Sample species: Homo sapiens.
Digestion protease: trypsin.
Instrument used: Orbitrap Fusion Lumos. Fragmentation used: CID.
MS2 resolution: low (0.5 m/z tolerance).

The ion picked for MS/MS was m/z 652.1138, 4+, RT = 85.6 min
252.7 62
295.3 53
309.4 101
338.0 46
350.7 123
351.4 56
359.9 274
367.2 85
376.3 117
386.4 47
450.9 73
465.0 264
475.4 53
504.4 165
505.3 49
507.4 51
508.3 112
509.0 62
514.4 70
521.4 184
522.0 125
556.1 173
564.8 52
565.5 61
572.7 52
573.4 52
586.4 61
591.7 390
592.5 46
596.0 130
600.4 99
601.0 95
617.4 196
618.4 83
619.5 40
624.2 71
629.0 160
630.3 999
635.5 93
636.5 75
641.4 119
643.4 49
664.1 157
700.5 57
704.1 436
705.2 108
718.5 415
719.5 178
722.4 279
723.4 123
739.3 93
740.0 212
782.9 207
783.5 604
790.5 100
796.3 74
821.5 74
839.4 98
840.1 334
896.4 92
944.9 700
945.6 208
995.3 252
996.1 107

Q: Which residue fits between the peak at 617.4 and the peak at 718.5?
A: Here the gap is 101.1, a match for threonine (T) with its residue mass of 101.0.

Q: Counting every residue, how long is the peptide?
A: Peptide length = 19 residues.

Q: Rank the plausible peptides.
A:
1. (tmt)-HHITPLLSAVYEGHVSC(cam)VK(tmt)	99%

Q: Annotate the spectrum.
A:
mz,ion
376.3,y1
475.4,y2
635.5,y3
722.4,y4
821.5,y5
704.1,y10++
739.3,y11++
782.9,y12++
839.4,y13++
896.4,y14++
944.9,y15++
630.3,y15+++
995.3,y16++
367.2,b1
504.4,b2
252.7,b2++
617.4,b3
309.4,b3++
718.5,b4
359.9,b4++
465.0,b6++
521.4,b7++
600.4,b9++
796.3,b12++
596.0,b14+++
629.0,b15+++
700.5,b4-H2O
505.3,b2 isotope
618.4,b3 isotope
719.5,b4 isotope
723.4,y4 isotope

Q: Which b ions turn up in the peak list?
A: b1, b2, b3, b4, b6, b7, b9, b12, b14 and b15.